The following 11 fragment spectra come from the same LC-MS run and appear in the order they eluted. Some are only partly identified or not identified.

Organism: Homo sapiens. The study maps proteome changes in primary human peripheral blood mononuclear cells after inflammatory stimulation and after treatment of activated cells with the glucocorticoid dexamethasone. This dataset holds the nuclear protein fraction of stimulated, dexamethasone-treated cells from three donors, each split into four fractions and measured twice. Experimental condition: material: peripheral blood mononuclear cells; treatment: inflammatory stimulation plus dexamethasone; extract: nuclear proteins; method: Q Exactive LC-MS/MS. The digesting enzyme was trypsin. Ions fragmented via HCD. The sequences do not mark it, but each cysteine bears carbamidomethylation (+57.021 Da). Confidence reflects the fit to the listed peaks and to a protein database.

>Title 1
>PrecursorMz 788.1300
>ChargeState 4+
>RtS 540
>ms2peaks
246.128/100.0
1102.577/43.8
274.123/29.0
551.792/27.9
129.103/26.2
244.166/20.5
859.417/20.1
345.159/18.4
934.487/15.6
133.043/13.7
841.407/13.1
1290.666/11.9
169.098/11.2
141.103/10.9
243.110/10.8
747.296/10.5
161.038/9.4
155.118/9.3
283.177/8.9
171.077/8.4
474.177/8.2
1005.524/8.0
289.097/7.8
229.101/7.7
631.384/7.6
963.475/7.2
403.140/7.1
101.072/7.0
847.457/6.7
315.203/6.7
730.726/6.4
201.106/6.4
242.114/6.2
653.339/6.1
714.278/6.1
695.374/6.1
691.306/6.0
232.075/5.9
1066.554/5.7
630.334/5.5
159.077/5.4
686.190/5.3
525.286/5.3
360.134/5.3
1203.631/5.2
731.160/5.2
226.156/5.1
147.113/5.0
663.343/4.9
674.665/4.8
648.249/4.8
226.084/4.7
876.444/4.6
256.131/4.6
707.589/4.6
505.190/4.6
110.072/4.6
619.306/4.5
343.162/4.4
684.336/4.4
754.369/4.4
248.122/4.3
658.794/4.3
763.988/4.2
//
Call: CIACQNPGKQNQTTSAVSTPASSETSKAPK isolated at M+1 (moderate)
Peaks accounted for: a_2 (246.128); y_11 (1102.577); b_2 (274.123); y_11^2+ (551.792); y_1-H2O (129.103); y_2 (244.166); b_3 (345.159); y_9 (934.487); a_1 (133.043); y_13 (1290.666); internal PA (169.098); internal PA-CO (141.103); internal QN (243.110); b_6 (747.296); internal PGK (283.177); internal ACQN (474.177); y_10 (1005.524); internal CQ (289.097); y_6 (631.384); internal CQN (403.140); Imm-Q (101.072); y_8 (847.457); y_3 (315.203); internal PGKQNQ (653.339); b_12-H2O^2+ (691.306); internal AC (232.075); internal SA (159.077); internal ACQ (360.134); y_12 (1203.631); y_2-H2O (226.156); y_1 (147.113); internal PAS (256.131); b_4 (505.190); internal PASS (343.162)

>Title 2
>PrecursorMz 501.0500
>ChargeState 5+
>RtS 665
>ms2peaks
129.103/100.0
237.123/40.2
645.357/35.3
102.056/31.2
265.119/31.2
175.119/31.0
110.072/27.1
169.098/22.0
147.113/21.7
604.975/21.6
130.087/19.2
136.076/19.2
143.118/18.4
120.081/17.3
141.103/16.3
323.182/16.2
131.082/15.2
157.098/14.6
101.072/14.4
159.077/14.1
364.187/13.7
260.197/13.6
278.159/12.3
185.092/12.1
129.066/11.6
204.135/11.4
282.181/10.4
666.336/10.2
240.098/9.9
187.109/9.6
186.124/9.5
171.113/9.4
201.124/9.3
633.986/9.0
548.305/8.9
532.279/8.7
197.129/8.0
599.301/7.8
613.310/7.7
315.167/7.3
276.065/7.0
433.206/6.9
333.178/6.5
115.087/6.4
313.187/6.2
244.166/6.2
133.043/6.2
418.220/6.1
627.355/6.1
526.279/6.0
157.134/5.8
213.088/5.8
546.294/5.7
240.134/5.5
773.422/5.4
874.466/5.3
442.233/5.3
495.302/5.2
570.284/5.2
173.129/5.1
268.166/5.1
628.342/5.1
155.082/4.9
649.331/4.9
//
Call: TYVPALEQ[Deamidated]SADGHKETGAPSKEGK (moderate); alternatively TYVPALEQSADGHKETGAPSKEGK isolated at M+1 (very weak)
Deamidation and a 13C precursor both add about 1 Da.
Peaks accounted for for the first candidate: y_1-H2O (129.103); a_2 (237.123); b_6 (645.357); Imm-E (102.056); b_2 (265.119); Imm-H (110.072); y_1 (147.113); y_1-NH3 (130.087); Imm-Y (136.076); y_6^2+ (323.182); b_3 (364.187); y_2 (204.135); internal PAL (282.181); y_2-NH3 (187.109); y_2-H2O (186.124); y_5 (548.305); b_5 (532.279); y_3-H2O (315.167); y_3 (333.178); internal PSK (313.187); b_6-H2O (627.355); y_8 (773.422); y_9 (874.466); internal PSKE (442.233); internal VPA (268.166)

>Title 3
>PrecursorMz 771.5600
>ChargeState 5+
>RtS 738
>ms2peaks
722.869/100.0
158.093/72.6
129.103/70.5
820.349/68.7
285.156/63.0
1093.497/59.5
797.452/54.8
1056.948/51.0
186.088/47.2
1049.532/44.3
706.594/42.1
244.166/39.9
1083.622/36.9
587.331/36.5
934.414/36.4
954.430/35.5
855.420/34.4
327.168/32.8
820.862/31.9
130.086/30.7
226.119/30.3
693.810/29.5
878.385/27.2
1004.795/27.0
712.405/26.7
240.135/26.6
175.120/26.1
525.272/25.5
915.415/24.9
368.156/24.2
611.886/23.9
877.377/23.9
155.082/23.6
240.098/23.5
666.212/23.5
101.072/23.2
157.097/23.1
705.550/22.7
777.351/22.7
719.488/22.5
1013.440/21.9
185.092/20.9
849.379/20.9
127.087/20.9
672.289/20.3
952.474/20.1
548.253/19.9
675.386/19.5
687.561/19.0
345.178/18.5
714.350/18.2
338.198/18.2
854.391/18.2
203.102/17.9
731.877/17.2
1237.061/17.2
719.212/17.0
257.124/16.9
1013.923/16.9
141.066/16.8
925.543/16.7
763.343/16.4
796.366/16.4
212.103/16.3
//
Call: NAVASVQNGPGGGPSSSSIGSASKSDESSTEETDKSRER isolated at M+1 (moderate); alternatively NAVASVQN[Deamidated]GPGGGPSSSSIGSASKSDESSTEETDKSRER (very weak)
Peaks accounted for for the first candidate: a_2 (158.093); b_3 (285.156); y_20^2+ (1093.497); b_2 (186.088); b_24^2+ (1049.532); y_27^3+ (934.414); internal TDK-H2O (327.168); y_15^2+ (878.385); y_30^3+ (1004.795); y_1 (175.120); b_6-NH3 (525.272); y_26^3+ (915.415); Imm-Q (101.072); y_13^2+ (777.351); y_5 (675.386); internal TDK (345.178); y_5^2+ (338.198); y_23^2+ (1237.061); internal GPG (212.103)

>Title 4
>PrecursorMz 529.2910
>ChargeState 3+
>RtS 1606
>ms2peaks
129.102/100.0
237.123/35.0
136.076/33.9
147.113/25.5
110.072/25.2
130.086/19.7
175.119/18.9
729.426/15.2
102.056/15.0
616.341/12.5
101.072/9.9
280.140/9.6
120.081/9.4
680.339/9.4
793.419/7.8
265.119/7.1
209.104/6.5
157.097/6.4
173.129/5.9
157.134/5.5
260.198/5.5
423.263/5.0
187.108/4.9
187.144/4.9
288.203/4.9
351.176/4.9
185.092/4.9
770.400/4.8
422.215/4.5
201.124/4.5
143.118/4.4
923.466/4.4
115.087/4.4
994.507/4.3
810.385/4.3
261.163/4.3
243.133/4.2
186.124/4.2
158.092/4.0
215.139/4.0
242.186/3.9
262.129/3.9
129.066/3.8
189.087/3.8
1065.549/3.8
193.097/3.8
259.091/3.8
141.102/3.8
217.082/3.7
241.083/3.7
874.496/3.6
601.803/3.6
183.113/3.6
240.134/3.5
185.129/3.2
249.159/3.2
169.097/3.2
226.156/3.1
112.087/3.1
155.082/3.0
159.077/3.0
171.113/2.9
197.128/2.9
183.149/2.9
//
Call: LKAAHAALEEEYLK (very strong)
Peaks accounted for: y_1-H2O (129.102); Imm-Y (136.076); y_1 (147.113); Imm-H (110.072); y_1-NH3 (130.086); Imm-E (102.056); internal AAH (280.140); y_2 (260.198); y_3 (423.263); internal AAHA (351.176); y_7 (923.466); y_8 (994.507); y_6 (810.385); b_5^2+ (261.163); b_2 (242.186); y_9 (1065.549); y_10^2+ (601.803)

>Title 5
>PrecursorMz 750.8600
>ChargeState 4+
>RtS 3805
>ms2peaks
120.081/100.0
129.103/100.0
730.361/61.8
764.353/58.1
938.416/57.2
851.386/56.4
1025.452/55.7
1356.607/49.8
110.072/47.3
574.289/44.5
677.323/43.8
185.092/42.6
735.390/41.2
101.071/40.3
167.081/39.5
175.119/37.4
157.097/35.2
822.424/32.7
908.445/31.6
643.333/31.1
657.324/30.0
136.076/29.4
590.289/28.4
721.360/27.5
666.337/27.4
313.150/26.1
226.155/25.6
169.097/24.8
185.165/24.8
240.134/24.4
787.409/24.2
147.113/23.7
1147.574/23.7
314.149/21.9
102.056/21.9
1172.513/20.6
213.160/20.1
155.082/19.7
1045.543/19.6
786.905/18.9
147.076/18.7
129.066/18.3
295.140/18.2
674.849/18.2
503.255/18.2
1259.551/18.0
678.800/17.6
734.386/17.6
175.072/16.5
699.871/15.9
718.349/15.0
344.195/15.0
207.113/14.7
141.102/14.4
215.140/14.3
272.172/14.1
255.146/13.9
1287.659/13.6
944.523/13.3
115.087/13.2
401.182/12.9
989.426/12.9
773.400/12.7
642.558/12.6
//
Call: SSPKEELHPAAPSQLAPSFSSSSSSSSGPR isolated at M+1 (strong)
Peaks accounted for: Imm-F (120.081); b_14^2+ (730.361); y_8 (764.353); y_10 (938.416); y_9 (851.386); y_11 (1025.452); y_14 (1356.607); Imm-H (110.072); b_11^2+ (574.289); y_7 (677.323); internal SP (185.092); internal PKEELH M+1 (735.390); Imm-Q (101.071); internal SP-H2O (167.081); y_1 (175.119); internal SP-CO (157.097); b_16^2+ (822.424); b_8 (908.445); b_13-H2O^2+ (657.324); y_6 (590.289); b_14-H2O^2+ (721.360); b_13^2+ (666.337); internal PSQ (313.150); internal PK (226.155); internal PA (169.097); internal PAA (240.134); b_15^2+ M+1 (787.409); b_11 (1147.574); Imm-E (102.056); y_12 (1172.513); internal GP (155.082); b_15^2+ (786.905); a_2 (147.076); internal PSQ-H2O (295.140); y_5 (503.255); y_13 (1259.551); y_14^2+ (678.800); internal PKEELH (734.386); b_2 (175.072); internal PA-CO (141.102); y_2 (272.172); y_2-NH3 (255.146)

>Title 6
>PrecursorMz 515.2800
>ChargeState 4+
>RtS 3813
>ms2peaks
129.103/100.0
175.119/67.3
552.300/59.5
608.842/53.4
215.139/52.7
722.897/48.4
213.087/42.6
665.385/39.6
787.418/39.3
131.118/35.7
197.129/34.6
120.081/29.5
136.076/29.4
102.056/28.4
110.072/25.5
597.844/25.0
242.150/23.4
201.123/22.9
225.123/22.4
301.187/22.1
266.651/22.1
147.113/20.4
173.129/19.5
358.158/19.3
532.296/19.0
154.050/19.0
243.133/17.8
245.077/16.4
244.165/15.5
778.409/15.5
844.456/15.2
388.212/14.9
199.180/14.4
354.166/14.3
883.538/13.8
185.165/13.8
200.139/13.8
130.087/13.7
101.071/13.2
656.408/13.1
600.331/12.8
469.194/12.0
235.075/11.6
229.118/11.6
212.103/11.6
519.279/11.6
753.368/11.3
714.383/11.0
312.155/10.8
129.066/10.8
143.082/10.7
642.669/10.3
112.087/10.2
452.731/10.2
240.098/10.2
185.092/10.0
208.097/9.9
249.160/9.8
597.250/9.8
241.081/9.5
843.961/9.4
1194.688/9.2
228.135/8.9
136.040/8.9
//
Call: IQELEDLLAKEKDNSRR isolated at M+1 (strong)
Peaks accounted for: y_1 (175.119); y_9^2+ (552.300); y_10^2+ (608.842); y_12^2+ (722.897); y_11^2+ (665.385); y_13^2+ (787.418); Imm-E (102.056); b_2 (242.150); b_2-NH3 (225.123); y_4^2+ (266.651); internal LED (358.158); y_4 (532.296); y_13-H2O^2+ (778.409); y_14^2+ M+1 (844.456); y_6^2+ (388.212); b_3-NH3 (354.166); Imm-Q (101.071); y_10-NH3^2+ (600.331); y_12-NH3^2+ (714.383); Imm-R-NH3 (112.087); y_7^2+ (452.731); y_14^2+ (843.961)

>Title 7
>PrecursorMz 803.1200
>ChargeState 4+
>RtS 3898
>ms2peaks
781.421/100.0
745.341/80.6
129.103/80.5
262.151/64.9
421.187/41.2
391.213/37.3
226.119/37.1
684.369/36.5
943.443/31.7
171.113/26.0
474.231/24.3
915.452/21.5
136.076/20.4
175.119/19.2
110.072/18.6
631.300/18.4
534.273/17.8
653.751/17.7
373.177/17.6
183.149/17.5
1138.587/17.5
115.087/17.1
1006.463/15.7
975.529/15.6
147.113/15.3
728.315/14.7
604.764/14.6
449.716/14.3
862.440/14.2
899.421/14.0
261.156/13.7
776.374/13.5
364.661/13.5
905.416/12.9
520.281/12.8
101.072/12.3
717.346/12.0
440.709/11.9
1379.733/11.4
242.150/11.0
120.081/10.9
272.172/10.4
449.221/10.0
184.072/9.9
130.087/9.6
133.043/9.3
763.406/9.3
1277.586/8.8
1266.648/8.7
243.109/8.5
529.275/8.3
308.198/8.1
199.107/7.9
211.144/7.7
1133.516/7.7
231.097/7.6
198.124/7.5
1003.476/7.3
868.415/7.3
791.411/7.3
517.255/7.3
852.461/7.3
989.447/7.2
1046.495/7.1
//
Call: SRLCNNPTPQFGGKDCVGDVTENQICNK isolated at M+1 (strong)
Peaks accounted for: b_6 (745.341); y_1-H2O (129.103); y_3 (421.187); b_8 (943.443); a_8 (915.452); b_5 (631.300); y_4 (534.273); b_6^2+ (373.177); y_8 (1006.463); y_1 (147.113); b_6-NH3 (728.315); y_2 (261.156); y_6 (776.374); b_6-NH3^2+ (364.661); y_7 (905.416); Imm-Q (101.072); a_6 (717.346); Imm-F (120.081); y_1-NH3 (130.087); Imm-C(cam) (133.043); y_11 (1277.586); y_20^2+ (1133.516); b_4 (517.255)

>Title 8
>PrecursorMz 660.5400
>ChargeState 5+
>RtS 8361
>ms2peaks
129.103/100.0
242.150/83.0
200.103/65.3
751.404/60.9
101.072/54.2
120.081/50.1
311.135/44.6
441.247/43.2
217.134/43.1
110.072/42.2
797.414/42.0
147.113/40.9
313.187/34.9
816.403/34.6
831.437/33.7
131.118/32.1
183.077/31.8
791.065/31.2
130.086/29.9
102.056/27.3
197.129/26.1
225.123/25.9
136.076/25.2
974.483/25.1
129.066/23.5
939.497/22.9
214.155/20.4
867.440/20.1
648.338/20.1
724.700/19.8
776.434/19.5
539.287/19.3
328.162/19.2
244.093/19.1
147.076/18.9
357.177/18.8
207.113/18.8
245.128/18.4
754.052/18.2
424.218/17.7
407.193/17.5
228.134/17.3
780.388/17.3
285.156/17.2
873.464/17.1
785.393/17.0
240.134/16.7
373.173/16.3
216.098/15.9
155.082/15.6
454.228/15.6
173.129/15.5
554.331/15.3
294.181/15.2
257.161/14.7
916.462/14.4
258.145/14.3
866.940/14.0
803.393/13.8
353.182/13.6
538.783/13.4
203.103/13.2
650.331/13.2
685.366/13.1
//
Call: LQAQLNELQAQ[Deamidated]LSQKEQAAEHYKLQMEK (weak); alternatively LQAQLNELQ[Deamidated]AQLSQKEQAAEHYKLQMEK (very weak); alternatively LQAQLNELQAQLSQKEQAAEHYKLQMEK isolated at M+1 (very weak)
Peaks accounted for for the first candidate: y_1-H2O (129.103); b_2 (242.150); Imm-Q (101.072); b_4 (441.247); Imm-H (110.072); b_7 (797.414); y_1 (147.113); b_3 (313.187); y_1-NH3 (130.086); Imm-E (102.056); b_2-NH3 (225.123); Imm-Y (136.076); y_16^2+ (974.483); y_7 (939.497); a_2 (214.155); y_14^2+ M+1 (867.440); y_5 (648.338); y_6 (776.434); internal QAQ (328.162); internal LNE (357.177); b_4-NH3 (424.218); y_3 (407.193); b_7-NH3 (780.388); b_5 (554.331); y_2-H2O (258.145); y_14^2+ (866.940); y_8^2+ (538.783)

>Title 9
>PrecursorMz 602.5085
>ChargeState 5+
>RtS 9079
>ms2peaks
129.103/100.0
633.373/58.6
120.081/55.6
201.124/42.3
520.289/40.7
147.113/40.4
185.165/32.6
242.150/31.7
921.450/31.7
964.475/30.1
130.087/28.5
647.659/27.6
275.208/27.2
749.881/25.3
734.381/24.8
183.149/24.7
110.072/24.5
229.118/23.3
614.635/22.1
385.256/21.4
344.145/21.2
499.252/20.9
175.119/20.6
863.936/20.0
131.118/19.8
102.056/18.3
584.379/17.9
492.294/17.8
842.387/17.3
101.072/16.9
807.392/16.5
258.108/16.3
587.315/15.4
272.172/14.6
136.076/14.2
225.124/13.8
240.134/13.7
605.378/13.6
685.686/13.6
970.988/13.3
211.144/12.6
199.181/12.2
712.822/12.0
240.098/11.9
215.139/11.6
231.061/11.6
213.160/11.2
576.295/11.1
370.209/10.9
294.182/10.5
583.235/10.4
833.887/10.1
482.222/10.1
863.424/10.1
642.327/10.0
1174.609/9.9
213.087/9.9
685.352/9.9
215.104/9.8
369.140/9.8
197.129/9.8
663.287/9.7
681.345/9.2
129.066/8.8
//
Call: LQQELDDLLVDLDHQRQSACNLEKK (very strong)
Peaks accounted for: y_1-H2O (129.103); y_1 (147.113); b_2 (242.150); y_15^2+ (921.450); y_1-NH3 (130.087); y_16^3+ (647.659); y_2 (275.208); y_12^2+ (749.881); Imm-H (110.072); y_15^3+ (614.635); internal LDD (344.145); b_4 (499.252); y_14^2+ (863.936); Imm-E (102.056); b_7 (842.387); Imm-Q (101.072); y_13^2+ (807.392); b_2-NH3 (225.124); y_17^3+ M+1 (685.686); y_16^2+ (970.988); y_14^3+ (576.295); b_3 (370.209); b_4-NH3 (482.222); y_17^3+ (685.352); y_11^2+ (681.345)

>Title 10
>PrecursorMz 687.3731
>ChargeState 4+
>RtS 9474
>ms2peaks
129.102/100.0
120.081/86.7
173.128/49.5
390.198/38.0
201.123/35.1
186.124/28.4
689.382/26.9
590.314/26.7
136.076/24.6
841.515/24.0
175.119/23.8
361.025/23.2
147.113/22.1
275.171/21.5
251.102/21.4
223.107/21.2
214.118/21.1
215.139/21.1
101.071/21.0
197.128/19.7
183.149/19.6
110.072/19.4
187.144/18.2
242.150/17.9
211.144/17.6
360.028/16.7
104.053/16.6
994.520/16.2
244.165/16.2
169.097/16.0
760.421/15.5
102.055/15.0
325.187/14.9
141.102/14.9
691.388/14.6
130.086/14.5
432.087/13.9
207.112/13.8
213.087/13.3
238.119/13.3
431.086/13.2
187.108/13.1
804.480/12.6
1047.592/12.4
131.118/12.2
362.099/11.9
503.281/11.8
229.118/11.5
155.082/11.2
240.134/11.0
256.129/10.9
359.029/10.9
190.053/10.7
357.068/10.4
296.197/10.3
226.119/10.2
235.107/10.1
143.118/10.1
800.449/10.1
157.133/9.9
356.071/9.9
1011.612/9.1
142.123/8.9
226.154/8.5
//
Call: LTVSSLQESGLKVNQPASFAVSLN[Deamidated]GAK (strong)
Peaks accounted for: y_1-H2O (129.102); Imm-F (120.081); y_4 (390.198); y_2-NH3 (201.123); y_7 (689.382); y_6 (590.314); y_1 (147.113); y_3 (275.171); b_2 (215.139); Imm-Q (101.071); b_2-H2O (197.128); a_2 (187.144); y_10 (994.520); y_8 (760.421); Imm-E (102.055); y_1-NH3 (130.086); internal PAS-H2O (238.119); y_5 (503.281); internal PAS (256.129); b_3-H2O (296.197)

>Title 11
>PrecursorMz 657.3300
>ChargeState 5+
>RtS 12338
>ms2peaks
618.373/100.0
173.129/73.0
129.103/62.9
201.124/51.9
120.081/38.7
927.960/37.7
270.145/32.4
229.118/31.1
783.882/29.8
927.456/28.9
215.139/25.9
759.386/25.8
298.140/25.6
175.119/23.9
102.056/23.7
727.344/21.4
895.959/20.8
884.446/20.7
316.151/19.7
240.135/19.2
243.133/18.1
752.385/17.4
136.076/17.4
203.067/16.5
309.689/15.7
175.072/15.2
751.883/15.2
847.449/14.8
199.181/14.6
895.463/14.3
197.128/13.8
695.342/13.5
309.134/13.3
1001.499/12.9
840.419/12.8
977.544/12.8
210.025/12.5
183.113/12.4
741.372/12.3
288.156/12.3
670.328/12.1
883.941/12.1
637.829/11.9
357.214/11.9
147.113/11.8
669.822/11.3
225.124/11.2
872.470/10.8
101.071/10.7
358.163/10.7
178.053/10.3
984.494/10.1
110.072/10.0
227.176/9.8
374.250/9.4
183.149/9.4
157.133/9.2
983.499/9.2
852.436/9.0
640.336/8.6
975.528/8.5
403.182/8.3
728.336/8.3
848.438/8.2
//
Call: EKVSSIDLEIDSLSSLLDDM[Oxidation]TKNDPFKAR (strong)
Peaks accounted for: y_5 (618.373); Imm-F (120.081); y_16^2+ M+1 (927.960); internal SSI-H2O (270.145); y_13^2+ (783.882); y_16^2+ (927.456); b_7 (759.386); internal SID-H2O (298.140); y_1 (175.119); a_1 (102.056); y_12^2+ (727.344); y_16-CH4SO^2+ M+1 (895.959); y_15^2+ M+1 (884.446); internal SID (316.151); b_2-H2O (240.135); y_13-CH4SO^2+ M+1 (752.385); y_5^2+ (309.689); y_13-CH4SO^2+ (751.883); y_7 (847.449); y_16-CH4SO^2+ (895.463); y_12-CH4SO^2+ (695.342); b_9 (1001.499); y_14^2+ (840.419); b_7-H2O (741.372); internal SSI (288.156); y_11^2+ M+1 (670.328); y_15^2+ (883.941); y_11-CH4SO^2+ (637.829); b_3 (357.214); y_11^2+ (669.822); b_8 (872.470); internal DLE (358.163); b_9-NH3 (984.494); y_3 (374.250); b_9-H2O (983.499); y_8 (975.528); internal SSID (403.182)